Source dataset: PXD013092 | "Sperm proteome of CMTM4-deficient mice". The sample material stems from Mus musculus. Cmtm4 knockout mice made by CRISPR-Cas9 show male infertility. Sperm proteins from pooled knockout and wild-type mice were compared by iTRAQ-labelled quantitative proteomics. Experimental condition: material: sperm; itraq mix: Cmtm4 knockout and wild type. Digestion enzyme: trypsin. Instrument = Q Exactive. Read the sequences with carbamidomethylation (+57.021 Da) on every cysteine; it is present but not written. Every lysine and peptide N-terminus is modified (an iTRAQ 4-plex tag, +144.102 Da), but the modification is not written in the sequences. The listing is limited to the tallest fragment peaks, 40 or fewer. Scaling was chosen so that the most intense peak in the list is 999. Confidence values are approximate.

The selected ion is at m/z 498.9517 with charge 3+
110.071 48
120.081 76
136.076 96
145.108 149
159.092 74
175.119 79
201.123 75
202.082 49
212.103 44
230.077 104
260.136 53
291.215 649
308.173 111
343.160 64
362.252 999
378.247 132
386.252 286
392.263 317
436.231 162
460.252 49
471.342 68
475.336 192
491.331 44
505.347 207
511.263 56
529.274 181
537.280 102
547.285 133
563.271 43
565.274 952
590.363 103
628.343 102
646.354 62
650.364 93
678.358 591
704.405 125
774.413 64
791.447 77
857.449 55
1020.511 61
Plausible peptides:
- YQELINDIAK, near certain
PTMs: only the fixed ones; Molecular formula: C62[13C]6H111N15[15N]2O20; Explained intensity: 68%; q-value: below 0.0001; Protein match: Ras GTPase-activating-like protein IQGAP1 (Iqgap1, Q9JKF1); Taxon: Mus musculus; Precursor neutral mass: 1493.833 Da
Matched peaks:
  136.076 immonium Y
  145.108 whole tag
  202.082 int. ND-CO
  230.077 int. ND
  291.215 y1+
  308.173 b1+
  343.160 int. IND
  362.252 y2+
  436.231 b2+
  475.336 y3+
  537.280 a3+
  565.274 b3+
  590.363 y4+
  650.364 a4+
  678.358 b4+
  704.405 y5+
  774.413 b5-NH3+
  791.447 b5+
  1020.511 b7+